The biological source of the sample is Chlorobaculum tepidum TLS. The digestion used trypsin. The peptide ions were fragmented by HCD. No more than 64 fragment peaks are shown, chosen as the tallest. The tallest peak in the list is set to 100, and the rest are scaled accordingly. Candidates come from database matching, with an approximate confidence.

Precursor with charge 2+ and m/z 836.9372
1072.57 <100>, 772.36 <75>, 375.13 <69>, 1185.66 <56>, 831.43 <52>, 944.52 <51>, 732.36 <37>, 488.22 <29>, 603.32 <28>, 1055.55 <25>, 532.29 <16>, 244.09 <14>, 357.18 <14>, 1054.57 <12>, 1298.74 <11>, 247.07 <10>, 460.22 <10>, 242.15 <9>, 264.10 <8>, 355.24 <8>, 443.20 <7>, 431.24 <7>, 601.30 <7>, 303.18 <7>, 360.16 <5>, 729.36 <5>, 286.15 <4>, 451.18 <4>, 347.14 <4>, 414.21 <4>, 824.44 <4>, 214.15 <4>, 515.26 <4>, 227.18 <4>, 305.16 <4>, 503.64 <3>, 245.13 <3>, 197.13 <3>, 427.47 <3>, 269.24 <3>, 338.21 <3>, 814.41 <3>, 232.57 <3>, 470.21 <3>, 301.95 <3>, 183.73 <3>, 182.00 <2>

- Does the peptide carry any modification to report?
  No modification to report.

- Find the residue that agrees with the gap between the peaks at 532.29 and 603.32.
  The gap amounts to 71.03; the matching residue is alanine (A) at residue mass 71.04.

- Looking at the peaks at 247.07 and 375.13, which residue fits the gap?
  The observed gap, 128.06, agrees with the residue mass of glutamine (Q), 128.06.

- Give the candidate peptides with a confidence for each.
  MDQLIQLVEATQQR (near certain, 99%)

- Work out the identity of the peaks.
  303.18 y2 +QR
431.24 y3 +Q
532.29 y4 +T
603.32 y5 +A
732.36 y6 +E
831.43 y7 +V
944.52 y8 +L
1072.57 y9 +Q
1185.66 y10 +I
1298.74 y11 +L
247.07 b2 +MD
375.13 b3 +Q
488.22 b4 +L
601.30 b5 +I
729.36 b6 +Q
286.15 y2-17
414.21 y3-17
515.26 y4-17
814.41 y7-17
1054.57 y9-18
1055.55 y9-17
470.21 b4-18
347.14 a3
460.22 a4
214.15 internal QL-28
227.18 internal LI
242.15 internal QL
244.09 internal DQ
355.24 internal QLI
357.18 internal DQL